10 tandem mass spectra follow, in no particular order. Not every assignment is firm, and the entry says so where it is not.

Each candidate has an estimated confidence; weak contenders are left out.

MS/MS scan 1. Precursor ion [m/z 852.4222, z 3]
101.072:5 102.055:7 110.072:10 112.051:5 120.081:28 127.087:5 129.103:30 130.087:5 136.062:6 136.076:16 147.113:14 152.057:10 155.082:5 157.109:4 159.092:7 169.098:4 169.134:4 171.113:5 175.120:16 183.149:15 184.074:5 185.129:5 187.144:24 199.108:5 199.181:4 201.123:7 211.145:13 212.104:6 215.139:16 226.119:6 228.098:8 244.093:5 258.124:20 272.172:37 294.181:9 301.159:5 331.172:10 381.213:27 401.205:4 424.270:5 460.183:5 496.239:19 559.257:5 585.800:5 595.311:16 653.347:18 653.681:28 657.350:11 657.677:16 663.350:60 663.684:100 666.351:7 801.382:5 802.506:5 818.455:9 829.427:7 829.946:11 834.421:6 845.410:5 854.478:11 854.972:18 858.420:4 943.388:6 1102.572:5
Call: TLADLTDGALESTPLLS[Phospho]TSNTTPR selected as M+1
How sure: unlikely
Other possibilities: TLADLTDGALESTPLLSTSNTT[Phospho]PR selected as M+1 [unlikely]; TLADLTDGALESTPLLSTS[Phospho]NTTPR selected as M+1 [unlikely]; TLADLTDGALESTPLLST[Phospho]SNTTPR selected as M+1 [unlikely]
Peaks accounted for, taking the likeliest candidate: 102.06 = Imm-E, 157.11 = y1-18, 175.12 = y1, 187.14 = a2, 215.14 = b2, 272.17 = y2, 401.21 = b4, 845.41 = y8-98, 858.42 = b9, 943.39 = y8

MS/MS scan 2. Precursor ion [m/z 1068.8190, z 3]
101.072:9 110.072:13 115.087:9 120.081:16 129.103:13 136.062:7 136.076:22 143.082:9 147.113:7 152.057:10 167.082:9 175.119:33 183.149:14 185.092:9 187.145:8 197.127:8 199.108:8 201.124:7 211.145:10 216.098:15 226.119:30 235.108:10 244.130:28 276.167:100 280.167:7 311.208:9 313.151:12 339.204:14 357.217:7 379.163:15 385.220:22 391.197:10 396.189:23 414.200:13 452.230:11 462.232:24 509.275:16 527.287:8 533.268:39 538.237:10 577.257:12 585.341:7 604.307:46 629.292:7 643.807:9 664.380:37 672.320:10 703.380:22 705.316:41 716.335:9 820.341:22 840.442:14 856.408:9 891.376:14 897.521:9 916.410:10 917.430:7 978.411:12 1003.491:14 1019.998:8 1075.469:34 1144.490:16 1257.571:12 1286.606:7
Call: AATISTPLSASNGLDYASQLS[Phospho]PSADGADADTR selected as M+1
How sure: probable
Chemical formula: C129H208N37O56P | Share of listed intensity explained: 55% | Bond coverage: 13 of 31
Peaks accounted for: 101.07 = Imm-Q, 115.09 = a2, 136.08 = Imm-Y, 143.08 = b2, 167.08 = PS-18 internal, 175.12 = y1, 183.15 = PL-28 internal, 185.09 = PS internal, 199.11 = TP internal, 201.12 = IS internal, 211.15 = PL internal, 216.10 = SQ internal, 226.12 = b3-18, 235.11 = YA internal, 244.13 = b3, 276.17 = y2, 339.20 = b4-18, 357.22 = b4, 391.20 = y3, 462.23 = y4, 527.29 = b6-18, 538.24 = y11^2, 577.26 = y5, 629.29 = y13-98^2, 705.32 = y7, 820.34 = y8, 891.38 = y9, 978.41 = y10, 1075.47 = y11, 1144.49 = y12-98, 1257.57 = y13-98

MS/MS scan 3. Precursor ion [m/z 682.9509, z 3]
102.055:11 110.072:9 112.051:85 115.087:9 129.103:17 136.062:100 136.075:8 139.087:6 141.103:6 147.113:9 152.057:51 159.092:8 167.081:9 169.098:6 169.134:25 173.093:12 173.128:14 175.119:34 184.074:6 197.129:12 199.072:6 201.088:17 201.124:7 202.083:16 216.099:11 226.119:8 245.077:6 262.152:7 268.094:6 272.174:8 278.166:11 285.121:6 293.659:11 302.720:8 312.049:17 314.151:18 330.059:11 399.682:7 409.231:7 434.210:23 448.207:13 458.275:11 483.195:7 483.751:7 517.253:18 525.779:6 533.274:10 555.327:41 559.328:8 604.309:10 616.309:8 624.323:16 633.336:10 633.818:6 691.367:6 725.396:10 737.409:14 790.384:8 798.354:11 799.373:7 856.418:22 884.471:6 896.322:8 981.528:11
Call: RAGYS[Phospho]PDS[Phospho]PVGDEPPVSR selected as M+1
How sure: probable
Chemical formula: C80H126N24O35P2 | Share of listed intensity explained: 18% | Bond coverage: 5 of 17
Peaks accounted for: 102.06 = Imm-E, 136.08 = Imm-Y, 175.12 = y1, 262.15 = y2, 278.17 = y5^2, 458.28 = y4, 517.25 = b5-98, 555.33 = y5, 856.42 = y8, 896.32 = b8-98

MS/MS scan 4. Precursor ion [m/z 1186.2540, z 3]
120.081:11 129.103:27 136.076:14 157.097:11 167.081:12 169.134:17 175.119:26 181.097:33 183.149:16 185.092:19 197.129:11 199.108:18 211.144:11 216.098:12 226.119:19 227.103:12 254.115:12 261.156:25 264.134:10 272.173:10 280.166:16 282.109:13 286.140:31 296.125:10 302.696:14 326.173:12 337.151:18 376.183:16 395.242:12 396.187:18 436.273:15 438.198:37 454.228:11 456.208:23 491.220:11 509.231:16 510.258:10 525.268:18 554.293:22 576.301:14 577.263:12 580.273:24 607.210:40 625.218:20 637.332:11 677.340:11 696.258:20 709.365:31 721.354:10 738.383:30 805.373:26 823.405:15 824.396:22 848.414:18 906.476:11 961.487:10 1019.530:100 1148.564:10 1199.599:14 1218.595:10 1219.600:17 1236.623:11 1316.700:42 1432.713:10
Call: T[Phospho]TSSLANVSVPSPLPTYSQLDPTVPVNGGYASVR selected as M+2
How sure: unlikely
Other possibilities: TTSS[Phospho]LANVSVPSPLPTYSQLDPTVPVNGGYASVR selected as M+2 [unlikely]; TT[Phospho]SSLANVSVPSPLPTYSQLDPTVPVNGGYASVR selected as M+2 [unlikely]; TTS[Phospho]SLANVSVPSPLPTYSQLDPTVPVNGGYASVR selected as M+2 [unlikely]
Peaks accounted for, taking the likeliest candidate: 136.08 = Imm-Y, 175.12 = y1, 185.09 = b2-98, 326.17 = LDP internal, 454.23 = QLDP internal, 577.26 = PTYSQ internal, 709.37 = y7, 823.41 = y8, 1019.53 = y10, 1316.70 = y13

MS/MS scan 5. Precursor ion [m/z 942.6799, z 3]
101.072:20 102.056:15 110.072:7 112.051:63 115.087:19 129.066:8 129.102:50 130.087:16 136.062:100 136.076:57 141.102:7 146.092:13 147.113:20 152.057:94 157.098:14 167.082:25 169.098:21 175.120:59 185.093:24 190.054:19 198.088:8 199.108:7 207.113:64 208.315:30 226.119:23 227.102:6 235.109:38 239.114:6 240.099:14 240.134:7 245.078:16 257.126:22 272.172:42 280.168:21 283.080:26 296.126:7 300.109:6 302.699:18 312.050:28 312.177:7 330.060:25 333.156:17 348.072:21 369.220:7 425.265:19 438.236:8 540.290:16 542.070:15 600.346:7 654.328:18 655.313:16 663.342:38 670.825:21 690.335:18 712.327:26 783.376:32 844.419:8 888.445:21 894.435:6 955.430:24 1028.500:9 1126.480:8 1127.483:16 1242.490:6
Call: GAS[Phospho]YSS[Phospho]ENGQVVDEDGDGDGADDLHR selected as M+1
How sure: unlikely
Other possibilities: GASYS[Phospho]S[Phospho]ENGQVVDEDGDGDGADDLHR selected as M+1 [unlikely]; GAS[Phospho]YS[Phospho]SENGQVVDEDGDGDGADDLHR selected as M+1 [unlikely]; GAS[Phospho]Y[Phospho]SSENGQVVDEDGDGDGADDLHR selected as M+1 [unlikely]
Peaks accounted for, taking the likeliest candidate: 101.07 = a2, 102.06 = Imm-E, 110.07 = Imm-H, 129.07 = b2, 136.08 = Imm-Y, 175.12 = y1, 198.09 = b3-98, 312.18 = y2, 425.27 = y3, 540.29 = y4, 655.31 = y5, 783.38 = y7, 955.43 = y9, 1127.48 = y11, 1242.49 = y12

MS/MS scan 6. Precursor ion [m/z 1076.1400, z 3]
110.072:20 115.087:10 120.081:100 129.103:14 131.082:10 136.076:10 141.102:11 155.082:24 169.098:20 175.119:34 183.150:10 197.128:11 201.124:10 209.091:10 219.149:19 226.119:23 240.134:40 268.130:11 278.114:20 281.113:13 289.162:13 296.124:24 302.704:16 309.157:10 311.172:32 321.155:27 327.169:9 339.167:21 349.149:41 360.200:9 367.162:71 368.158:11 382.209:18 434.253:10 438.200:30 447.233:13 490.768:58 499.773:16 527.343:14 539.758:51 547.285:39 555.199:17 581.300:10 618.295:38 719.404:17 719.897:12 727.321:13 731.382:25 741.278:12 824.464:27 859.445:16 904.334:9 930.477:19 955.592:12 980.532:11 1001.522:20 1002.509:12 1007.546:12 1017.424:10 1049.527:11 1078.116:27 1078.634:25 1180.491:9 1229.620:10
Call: MNGDHWYLYITSPTSSLT[Phospho]PPRT[Phospho]PTSSR selected as M+1
How sure: unlikely
Other possibilities: MNGDHWYLYITS[Phospho]PTSSLTPPRT[Phospho]PTSSR selected as M+1 [unlikely]; MNGDHWYLYITSPTSS[Phospho]LTPPRT[Phospho]PTSSR selected as M+1 [unlikely]; MNGDHWYLYITSPTS[Phospho]SLTPPRT[Phospho]PTSSR selected as M+1 [unlikely]
Peaks accounted for, taking the likeliest candidate: 110.07 = Imm-H, 136.08 = Imm-Y, 175.12 = y1, 490.77 = y9-98^2, 539.76 = y9^2, 547.29 = y5, 555.20 = b5, 741.28 = b6, 904.33 = b7, 980.53 = y9-98, 1017.42 = b8, 1180.49 = b9

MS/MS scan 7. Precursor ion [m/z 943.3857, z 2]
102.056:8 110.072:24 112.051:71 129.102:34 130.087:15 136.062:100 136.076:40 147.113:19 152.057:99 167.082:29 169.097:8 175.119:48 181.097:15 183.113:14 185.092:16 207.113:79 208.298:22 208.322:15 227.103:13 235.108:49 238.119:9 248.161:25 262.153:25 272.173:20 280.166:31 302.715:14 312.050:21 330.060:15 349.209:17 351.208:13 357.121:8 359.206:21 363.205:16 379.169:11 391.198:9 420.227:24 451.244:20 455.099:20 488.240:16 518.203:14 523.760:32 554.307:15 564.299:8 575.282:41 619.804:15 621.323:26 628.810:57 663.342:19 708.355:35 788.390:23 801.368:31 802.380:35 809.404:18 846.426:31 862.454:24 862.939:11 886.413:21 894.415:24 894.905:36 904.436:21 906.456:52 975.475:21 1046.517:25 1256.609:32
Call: AYEPS[Phospho]LAS[Phospho]PTSGSQTTK selected as M+1
How sure: confident
Chemical formula: C73H119N19O35P2 | Share of listed intensity explained: 30% | Bond coverage: 9 of 16
Peaks accounted for: 102.06 = Imm-E, 129.10 = y1-18, 130.09 = y1-17, 136.08 = Imm-Y, 147.11 = y1, 207.11 = a2, 235.11 = b2, 248.16 = y2, 349.21 = y3, 488.24 = y10-98^2, 523.76 = y11-98^2, 564.30 = y5, 621.32 = y6, 708.36 = y7, 809.40 = y8, 906.46 = y9, 975.48 = y10-98, 1046.52 = y11-98

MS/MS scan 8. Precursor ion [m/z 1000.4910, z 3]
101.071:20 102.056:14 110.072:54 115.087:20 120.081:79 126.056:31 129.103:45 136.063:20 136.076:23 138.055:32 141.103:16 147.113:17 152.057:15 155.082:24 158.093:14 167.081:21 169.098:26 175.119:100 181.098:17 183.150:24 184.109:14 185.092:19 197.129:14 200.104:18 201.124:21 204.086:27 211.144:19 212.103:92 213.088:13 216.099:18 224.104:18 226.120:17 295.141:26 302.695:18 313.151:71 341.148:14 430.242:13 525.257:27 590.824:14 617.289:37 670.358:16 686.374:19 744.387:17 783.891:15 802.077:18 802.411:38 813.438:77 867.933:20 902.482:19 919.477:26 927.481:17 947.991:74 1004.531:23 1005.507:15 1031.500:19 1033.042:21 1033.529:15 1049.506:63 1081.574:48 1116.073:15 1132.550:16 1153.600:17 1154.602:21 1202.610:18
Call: LAPNTPPSLFQPAPSHIT[Phospho]PPHTPTEDR selected as M+1
How sure: unlikely
Peaks accounted for: 101.07 = Imm-Q, 102.06 = Imm-E, 110.07 = Imm-H, 120.08 = Imm-F, 158.09 = y1-17, 175.12 = y1, 295.14 = PNT-18 internal, 313.15 = PNT internal, 525.26 = y9^2, 617.29 = y5, 670.36 = PPSLFQ internal, 783.89 = y14-98^2, 867.93 = y16-98^2, 1005.51 = y18-98^2, 1031.50 = y9-18, 1049.51 = y9, 1132.55 = y10-98, 1202.61 = y22-98^2

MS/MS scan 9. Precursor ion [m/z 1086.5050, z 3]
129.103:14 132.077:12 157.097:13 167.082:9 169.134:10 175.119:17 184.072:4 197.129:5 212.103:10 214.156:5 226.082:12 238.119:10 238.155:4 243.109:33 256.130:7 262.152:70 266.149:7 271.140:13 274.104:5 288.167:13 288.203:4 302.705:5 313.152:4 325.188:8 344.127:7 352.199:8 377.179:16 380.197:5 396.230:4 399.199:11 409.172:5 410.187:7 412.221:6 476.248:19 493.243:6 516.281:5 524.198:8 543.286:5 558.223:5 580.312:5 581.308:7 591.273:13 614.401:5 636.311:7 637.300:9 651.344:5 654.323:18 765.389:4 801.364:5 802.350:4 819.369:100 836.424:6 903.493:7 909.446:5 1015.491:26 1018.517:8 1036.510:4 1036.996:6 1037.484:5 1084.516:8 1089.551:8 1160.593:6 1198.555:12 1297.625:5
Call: GVNQPSAPSAPNLANASGEVVNS[Phospho]PVPMDVDSR selected as M+1
How sure: probable
Chemical formula: C132H215N40O52PS | Share of listed intensity explained: 73% | Bond coverage: 12 of 31
Peaks accounted for: 129.10 = a2, 157.10 = b2, 169.13 = PV-28 internal, 175.12 = y1, 197.13 = PV internal, 212.10 = PN internal, 238.12 = PSA-18 internal, 243.11 = NQ internal, 256.13 = PSA internal, 262.15 = y2, 271.14 = b3, 274.10 = SGE internal, 313.15 = QPS internal, 325.19 = PNL internal, 344.13 = PMD internal, 377.18 = y3, 399.20 = b4, 410.19 = y7^2, 476.25 = y4, 558.22 = PMDVD internal, 580.31 = PSAPNL internal, 581.31 = PNLANA internal, 591.27 = y5, 636.31 = b7-18, 637.30 = b7-17, 654.32 = b7, 801.36 = y7-18, 802.35 = y7-17, 819.37 = y7, 909.45 = b10, 1015.49 = y9, 1084.52 = y10-98, 1198.56 = y11-98, 1297.63 = y12-98

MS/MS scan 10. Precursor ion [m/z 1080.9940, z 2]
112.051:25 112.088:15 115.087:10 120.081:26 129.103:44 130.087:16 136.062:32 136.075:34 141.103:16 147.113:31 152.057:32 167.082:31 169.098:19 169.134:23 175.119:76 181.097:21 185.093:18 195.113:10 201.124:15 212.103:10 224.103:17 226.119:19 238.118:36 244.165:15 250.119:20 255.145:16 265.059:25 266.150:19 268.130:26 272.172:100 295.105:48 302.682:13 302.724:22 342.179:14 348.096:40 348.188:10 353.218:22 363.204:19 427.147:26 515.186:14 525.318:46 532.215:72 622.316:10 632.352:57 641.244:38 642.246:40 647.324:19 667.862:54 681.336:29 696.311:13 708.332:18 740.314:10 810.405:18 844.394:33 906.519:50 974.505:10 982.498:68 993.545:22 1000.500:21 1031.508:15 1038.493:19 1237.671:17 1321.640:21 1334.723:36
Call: S[Phospho]PTLSATTPSVSGSVSSWSNK selected as M+1
How sure: probable
Chemical formula: C88H143N24O37P | Share of listed intensity explained: 17% | Bond coverage: 6 of 20
Peaks accounted for: 129.10 = y1-18, 130.09 = y1-17, 147.11 = y1, 167.08 = b2-98, 265.06 = b2, 268.13 = b3-98, 348.10 = b3-18, 348.19 = y3, 708.33 = y6, 1031.51 = prec-98^2, 1038.49 = y10, 1321.64 = y13

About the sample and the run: Sample from Neurospora crassa. The digesting enzyme was trypsin. Instrument of acquisition: Q Exactive.